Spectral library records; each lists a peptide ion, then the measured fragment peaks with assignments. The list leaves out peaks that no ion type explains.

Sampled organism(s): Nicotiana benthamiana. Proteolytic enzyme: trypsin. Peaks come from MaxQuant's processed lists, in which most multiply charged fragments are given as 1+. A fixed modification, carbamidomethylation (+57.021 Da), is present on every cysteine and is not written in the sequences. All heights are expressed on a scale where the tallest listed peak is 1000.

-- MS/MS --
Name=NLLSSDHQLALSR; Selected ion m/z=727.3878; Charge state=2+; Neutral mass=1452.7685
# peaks
101.071[93] <imm. Q>
110.072[50] <imm. H>
112.087[30] <imm. R-NH3>
158.092[29] <y1-NH3>
173.128[31] <int(LS-CO)>
175.119[167] <y1>
183.113[87] <int(LS-H2O)>
199.180[64] <int(LL-CO)>
200.139[721] <a2>
201.123[55] <int(LS)>
211.108[28] <b2-NH3>
227.175[42] <int(LL)>
228.134[565] <b2>
245.124[26] <y2-NH3>
262.151[125] <y2>
323.208[26] <b3-H2O>
324.192[30] <b3-NH3>
341.218[279] <b3>
375.235[71] <y3>
428.250[22] <b4>
446.273[127] <y4>
513.770[25] <y9 2+>
559.356[96] <y5>
687.414[132] <y6>
718.387[30] <parent-H2O 2+>
767.369[26] <b7>
824.474[361] <y7>
895.425[24] <b8>
939.500[117] <y8>
1008.513[44] <b9>
1026.533[279] <y9>
1095.549[38] <y10-H2O>
1113.565[1000] <y10>
1192.634[22] <b11>
1208.635[53] <y11-H2O>
1226.649[684] <y11>
1339.732[82] <y12>
1453.776[663] <parent>
Certainty: 90%

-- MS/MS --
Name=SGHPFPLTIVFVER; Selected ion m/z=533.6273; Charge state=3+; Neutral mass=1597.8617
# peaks
102.055[30] <imm. E>
110.072[122] <imm. H>
112.087[22] <imm. R-NH3>
120.081[280] <imm. F>
158.092[33] <y1-NH3>
175.119[262] <y1>
183.149[38] <int(PL-CO)>
185.165[62] <int(IV-CO)>
187.144[100] <int(LT-CO)>
201.123[32] <int(VE-CO)>
211.144[33] <int(PL)>
213.159[35] <int(IV)>
215.139[47] <int(LT)>
217.133[53] <int(PF-CO)>
219.149[131] <int(VF-CO)>
229.118[30] <int(VE)>
245.128[49] <int(PF)>
247.144[63] <int(VF)>
282.119[138] <b3>
287.135[41] <y2-NH3>
304.161[98] <y2>
379.172[40] <b4>
382.187[19] <int(HPF)>
386.203[75] <y3-NH3>
403.229[354] <y3>
498.246[34] <a5>
526.241[356] <b5>
550.298[1000] <y4>
623.294[45] <b6>
649.367[733] <y5>
708.385[28] <a7>
736.377[158] <b7>
762.450[171] <y6>
819.415[475] <b8-H2O>
837.426[182] <b8>
863.498[148] <y7>
932.499[92] <b9-H2O>
950.510[146] <b9>
Certainty: 99%

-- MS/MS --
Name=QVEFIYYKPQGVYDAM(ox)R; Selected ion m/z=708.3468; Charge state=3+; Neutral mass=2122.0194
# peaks
101.071[57] <a1>
102.055[133] <imm. E>
120.081[470] <imm. F>
136.076[224] <imm. Y>
175.119[85] <y1>
200.139[388] <a2>
201.123[34] <int(VE-CO)>
210.124[128] <b2-H2O>
211.108[143] <b2-NH3>
226.118[70] <int(PQ)>
228.134[143] <b2>
229.118[25] <int(VE)>
233.165[76] <int(FI-CO)>
249.123[41] <int(EF-CO)>
249.160[44] <int(IY-CO)>
261.160[72] <int(FI)>
277.118[151] <int(EF)>
277.154[96] <int(IY)>
292.165[226] <int(YK)>
299.139[98] <int(YY-CO)>
327.134[57] <int(YY)>
329.193[88] <y3-CH4SO>
339.167[91] <b3-H2O>
340.150[215] <b3-NH3>
357.177[81] <b3>
372.191[32] <int(EFI-H2O)>
382.208[22] <int(PQGV)>
390.202[87] <int(EFI)>
393.191[130] <y3>
424.223[59] <int(FIY)>
455.229[48] <int(YYK)>
486.235[137] <b4-H2O>
487.219[118] <b4-NH3>
504.244[23] <b4>
508.219[27] <y4>
553.265[35] <int(EFIY)>
599.319[105] <b5-H2O>
607.284[51] <y5-CH4SO>
671.282[84] <y5>
762.383[61] <b6-H2O>
763.373[135] <b6-NH3>
770.354[27] <y6>
827.371[136] <y7>
891.431[26] <y8-CH4SO>
925.445[58] <b7-H2O>
955.430[47] <y8>
988.484[857] <y9-CH4SO>
1034.468[36] <y9-H2O>
1052.483[1000] <y9>
1116.579[156] <y10-CH4SO>
1180.577[238] <y10>
1279.644[70] <b10-NH3>
1343.641[98] <y11>
1442.707[133] <y12-CH4SO>
1506.705[259] <y12>
1555.791[61] <y13-CH4SO>
1619.789[110] <y13>
1702.861[44] <y14-CH4SO>
1766.858[85] <y14>
1831.902[94] <y15-CH4SO>
1895.898[132] <y15>
Certainty: 99%

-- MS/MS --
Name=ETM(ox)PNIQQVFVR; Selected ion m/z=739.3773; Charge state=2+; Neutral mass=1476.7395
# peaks
101.071[40] <imm. Q>
102.055[30] <a1>
120.081[70] <imm. F>
175.119[141] <y1>
200.139[14] <int(NI-CO)>
203.103[20] <a2>
212.103[133] <int(PN)>
213.087[28] <b2-H2O>
228.134[35] <int(NI)>
231.098[32] <b2>
242.150[15] <int(IQ)>
245.096[13] <int(M(ox)P)>
274.187[39] <y2>
314.132[23] <b3-CH4SO>
325.187[43] <int(PNI)>
360.122[154] <b3-H2O>
378.133[50] <b3>
421.256[147] <y3>
453.245[28] <int(PNIQ)>
520.324[73] <y4>
571.218[22] <b5-H2O>
581.304[13] <int(PNIQQ)>
648.383[131] <y5>
680.373[13] <int(PNIQQV)>
684.303[54] <b6-H2O>
759.414[25] <y6-NH3>
776.441[277] <y6>
889.526[130] <y7>
986.540[12] <y8-NH3>
1003.568[67] <y8>
1083.594[60] <y9-NH3>
1100.621[1000] <y9>
1183.659[44] <y10-CH4SO>
1247.659[29] <y10>
Certainty: 99%